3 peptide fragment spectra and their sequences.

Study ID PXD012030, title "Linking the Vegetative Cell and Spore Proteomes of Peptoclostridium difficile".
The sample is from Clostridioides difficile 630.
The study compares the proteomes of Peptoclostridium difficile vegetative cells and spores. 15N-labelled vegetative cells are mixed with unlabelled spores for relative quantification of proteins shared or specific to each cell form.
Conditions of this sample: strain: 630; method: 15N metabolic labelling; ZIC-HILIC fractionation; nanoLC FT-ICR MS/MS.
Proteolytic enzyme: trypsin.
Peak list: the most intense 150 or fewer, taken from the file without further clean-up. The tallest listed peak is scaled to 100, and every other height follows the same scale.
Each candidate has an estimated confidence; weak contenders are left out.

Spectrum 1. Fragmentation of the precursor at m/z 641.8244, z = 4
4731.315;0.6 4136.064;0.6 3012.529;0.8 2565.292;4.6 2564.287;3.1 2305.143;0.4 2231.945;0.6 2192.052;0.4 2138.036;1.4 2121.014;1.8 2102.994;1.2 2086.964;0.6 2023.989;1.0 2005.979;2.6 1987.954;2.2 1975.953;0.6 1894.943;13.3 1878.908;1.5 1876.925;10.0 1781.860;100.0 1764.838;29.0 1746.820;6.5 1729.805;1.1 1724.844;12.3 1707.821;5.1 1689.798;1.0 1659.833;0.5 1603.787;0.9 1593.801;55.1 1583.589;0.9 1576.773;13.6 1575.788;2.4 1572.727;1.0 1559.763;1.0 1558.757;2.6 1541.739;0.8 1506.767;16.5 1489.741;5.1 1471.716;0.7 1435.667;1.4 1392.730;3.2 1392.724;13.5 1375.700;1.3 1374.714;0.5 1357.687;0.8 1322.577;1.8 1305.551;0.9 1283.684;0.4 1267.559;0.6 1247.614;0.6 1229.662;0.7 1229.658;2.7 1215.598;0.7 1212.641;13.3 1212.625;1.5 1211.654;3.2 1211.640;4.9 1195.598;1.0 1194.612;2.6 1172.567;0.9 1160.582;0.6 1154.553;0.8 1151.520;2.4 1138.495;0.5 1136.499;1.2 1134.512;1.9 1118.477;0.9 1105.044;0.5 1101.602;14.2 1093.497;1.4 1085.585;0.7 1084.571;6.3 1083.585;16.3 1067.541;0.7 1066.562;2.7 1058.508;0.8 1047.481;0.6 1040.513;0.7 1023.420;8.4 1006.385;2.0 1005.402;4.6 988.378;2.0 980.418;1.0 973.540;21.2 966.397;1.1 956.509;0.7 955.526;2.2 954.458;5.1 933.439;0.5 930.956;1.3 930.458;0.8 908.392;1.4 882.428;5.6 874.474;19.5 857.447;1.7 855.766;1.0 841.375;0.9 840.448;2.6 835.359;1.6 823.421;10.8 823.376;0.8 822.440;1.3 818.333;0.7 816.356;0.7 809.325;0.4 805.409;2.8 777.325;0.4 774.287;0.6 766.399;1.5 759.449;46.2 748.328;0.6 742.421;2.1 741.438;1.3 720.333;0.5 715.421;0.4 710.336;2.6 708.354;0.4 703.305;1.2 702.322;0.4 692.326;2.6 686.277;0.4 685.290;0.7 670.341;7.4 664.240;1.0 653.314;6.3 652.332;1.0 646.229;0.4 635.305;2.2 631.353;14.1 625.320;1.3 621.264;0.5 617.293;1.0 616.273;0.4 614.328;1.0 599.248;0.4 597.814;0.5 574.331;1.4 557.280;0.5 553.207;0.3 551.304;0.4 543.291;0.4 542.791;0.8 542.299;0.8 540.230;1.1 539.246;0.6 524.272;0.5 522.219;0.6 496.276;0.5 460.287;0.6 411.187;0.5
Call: LEIANELGMSNYQQVDKGNLTAR
Estimated confidence: almost certain
Bond coverage: 18 of 22; Source protein: Small, acid-soluble spore protein alpha (sspA, Q183C2); Species: Clostridioides difficile
Fragment matches:
y4 460.287
y5 574.331
y6 631.353
y7 759.449
y8 874.474
y9 973.540
y10 1101.602
y10^2 551.304
y11 1229.658
y12 1392.724
y13 1506.767
y14 1593.801
y15 1724.844
y16 1781.860
y17 1894.943
y18 2023.989
y19 2138.036
y20^2 1105.044
b6 670.341
b8 840.448
b11 1172.567
b22^2 1195.598
y6-NH3 614.328
y7-H2O 741.438
y7-NH3 742.421
y8-NH3 857.447
y9-H2O 955.526
y9-NH3 956.509
y10-H2O 1083.585
y10-NH3 1084.571
y10-H2O^2 542.299
y10-NH3^2 542.791
y11-H2O 1211.654
y11-NH3 1212.641
y12-H2O 1374.714
y12-NH3 1375.700
y13-NH3 1489.741
y14-H2O 1575.788
y14-NH3 1576.773
y15-NH3 1707.821
y16-NH3 1764.838
y16-H2O^2 882.428
y17-H2O 1876.925
y18-H2O 2005.979
y19-NH3 2121.014
y20-NH3 2192.052
y21-NH3 2305.143
b5-NH3 524.272
b6-H2O 652.332
b6-NH3 653.314
b7-NH3 766.399
b8-H2O 822.440
b8-NH3 823.421
b9-NH3 954.458
b10-H2O 1040.513
b11-H2O 1154.553
precursor 2564.287
y10-NH3^2+i 543.291
precursor+i 2565.292

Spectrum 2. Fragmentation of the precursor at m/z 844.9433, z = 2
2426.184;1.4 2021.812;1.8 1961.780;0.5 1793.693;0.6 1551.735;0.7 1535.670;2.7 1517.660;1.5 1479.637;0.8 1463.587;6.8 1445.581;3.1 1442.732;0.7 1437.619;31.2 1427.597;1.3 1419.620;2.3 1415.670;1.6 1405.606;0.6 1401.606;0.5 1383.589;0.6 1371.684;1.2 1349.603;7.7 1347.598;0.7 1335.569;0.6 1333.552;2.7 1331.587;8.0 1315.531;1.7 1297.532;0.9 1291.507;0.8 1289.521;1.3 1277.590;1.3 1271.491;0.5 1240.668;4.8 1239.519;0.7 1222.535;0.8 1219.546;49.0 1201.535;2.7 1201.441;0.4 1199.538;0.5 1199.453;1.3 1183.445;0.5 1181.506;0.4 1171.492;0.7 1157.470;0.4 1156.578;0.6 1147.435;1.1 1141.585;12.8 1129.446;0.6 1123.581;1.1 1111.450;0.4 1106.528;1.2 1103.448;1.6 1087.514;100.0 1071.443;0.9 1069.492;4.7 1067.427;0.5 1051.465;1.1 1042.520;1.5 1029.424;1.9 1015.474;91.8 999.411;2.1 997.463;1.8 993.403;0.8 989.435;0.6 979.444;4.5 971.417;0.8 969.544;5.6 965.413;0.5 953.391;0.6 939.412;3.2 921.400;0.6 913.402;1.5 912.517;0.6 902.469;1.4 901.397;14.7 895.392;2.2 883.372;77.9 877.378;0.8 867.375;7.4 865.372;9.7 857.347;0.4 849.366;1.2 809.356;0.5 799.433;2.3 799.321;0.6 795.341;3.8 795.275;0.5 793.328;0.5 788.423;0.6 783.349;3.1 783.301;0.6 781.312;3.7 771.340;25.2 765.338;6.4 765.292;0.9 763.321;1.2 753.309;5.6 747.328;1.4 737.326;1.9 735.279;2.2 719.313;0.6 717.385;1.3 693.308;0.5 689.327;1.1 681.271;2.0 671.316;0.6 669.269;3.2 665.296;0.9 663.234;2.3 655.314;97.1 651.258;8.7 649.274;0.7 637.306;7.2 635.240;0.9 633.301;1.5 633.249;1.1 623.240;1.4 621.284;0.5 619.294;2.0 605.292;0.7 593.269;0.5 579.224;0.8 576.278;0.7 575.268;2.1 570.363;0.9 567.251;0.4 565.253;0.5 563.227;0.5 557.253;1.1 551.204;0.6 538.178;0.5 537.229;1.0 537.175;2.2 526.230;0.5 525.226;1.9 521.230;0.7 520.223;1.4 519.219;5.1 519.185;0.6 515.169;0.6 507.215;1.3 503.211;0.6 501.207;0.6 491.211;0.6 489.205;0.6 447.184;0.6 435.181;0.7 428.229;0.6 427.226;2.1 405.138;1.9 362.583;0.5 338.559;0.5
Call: FVAMVGDGINDAPALAK
Estimated confidence: highly likely
Bond coverage: 8 of 16; Source protein: Copper-exporting P-type ATPase (CD630_21150, Q185Q4); Species: Clostridioides difficile
Fragment matches:
y6 570.363
y8 799.433
y9 912.517
y10 969.544
y12 1141.585
y13 1240.668
y14 1371.684
y15 1442.732
y12-H2O 1123.581

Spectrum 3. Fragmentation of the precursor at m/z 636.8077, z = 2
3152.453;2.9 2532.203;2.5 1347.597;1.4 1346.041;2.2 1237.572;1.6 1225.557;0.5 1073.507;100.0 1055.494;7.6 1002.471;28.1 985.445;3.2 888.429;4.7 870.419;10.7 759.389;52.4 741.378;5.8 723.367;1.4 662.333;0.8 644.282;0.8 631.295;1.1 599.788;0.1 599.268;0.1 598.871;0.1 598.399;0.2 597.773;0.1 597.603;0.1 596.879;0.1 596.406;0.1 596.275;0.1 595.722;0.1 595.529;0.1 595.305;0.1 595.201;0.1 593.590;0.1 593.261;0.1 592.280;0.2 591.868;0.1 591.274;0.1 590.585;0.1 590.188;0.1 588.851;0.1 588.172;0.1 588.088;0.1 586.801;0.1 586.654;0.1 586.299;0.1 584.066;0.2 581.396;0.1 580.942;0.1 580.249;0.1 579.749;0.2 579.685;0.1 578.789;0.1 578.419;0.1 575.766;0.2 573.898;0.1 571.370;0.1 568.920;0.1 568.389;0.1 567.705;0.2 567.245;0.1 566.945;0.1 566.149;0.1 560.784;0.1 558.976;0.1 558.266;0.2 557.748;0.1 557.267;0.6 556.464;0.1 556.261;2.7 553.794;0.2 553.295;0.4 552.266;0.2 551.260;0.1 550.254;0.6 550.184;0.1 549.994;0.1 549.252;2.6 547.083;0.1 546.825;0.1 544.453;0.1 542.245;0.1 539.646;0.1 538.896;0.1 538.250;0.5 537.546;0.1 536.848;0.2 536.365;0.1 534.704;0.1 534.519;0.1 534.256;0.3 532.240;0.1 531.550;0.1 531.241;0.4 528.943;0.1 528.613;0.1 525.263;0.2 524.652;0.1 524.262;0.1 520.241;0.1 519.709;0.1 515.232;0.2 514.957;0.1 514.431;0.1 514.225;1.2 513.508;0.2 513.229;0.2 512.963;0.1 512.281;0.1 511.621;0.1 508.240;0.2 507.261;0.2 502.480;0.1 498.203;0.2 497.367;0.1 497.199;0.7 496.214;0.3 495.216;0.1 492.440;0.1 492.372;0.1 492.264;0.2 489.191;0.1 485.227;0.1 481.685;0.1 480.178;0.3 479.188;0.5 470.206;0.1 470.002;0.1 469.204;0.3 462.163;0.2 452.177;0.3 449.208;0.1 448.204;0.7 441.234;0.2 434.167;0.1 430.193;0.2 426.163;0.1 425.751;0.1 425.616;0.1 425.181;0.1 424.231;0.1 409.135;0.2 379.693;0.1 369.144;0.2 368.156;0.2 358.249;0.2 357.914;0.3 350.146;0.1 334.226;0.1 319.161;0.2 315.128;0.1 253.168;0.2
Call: AQANEPLTEDGK
Estimated confidence: highly likely
Bond coverage: 8 of 11; Source protein: DNA-directed RNA polymerase subunit beta (rpoB, Q18CF1); Species: Clostridioides difficile
Fragment matches:
y3 319.161
y4 448.204
y5 549.252
y6 662.333
y7 759.389
y8 888.429
y9 1002.471
y10 1073.507
b5 514.225
y4-H2O 430.193
y5-H2O 531.241
y7-H2O 741.378
y8-H2O 870.419
y9-NH3 985.445
y10-H2O 1055.494
y11-H2O^2 592.280
b4-NH3 368.156
b5-H2O 496.214
b5-NH3 497.199
b6-H2O 593.261
int. ANE 315.128
int. EPLT 441.234
int. PLTED 556.261
y4+i 449.208
b5-NH3+i 498.203
b5+i 515.232
y5-H2O+i 532.240
y5+i 550.254
y5+2i 551.260
int. PLTED+i 557.267
int. PLTED+2i 558.266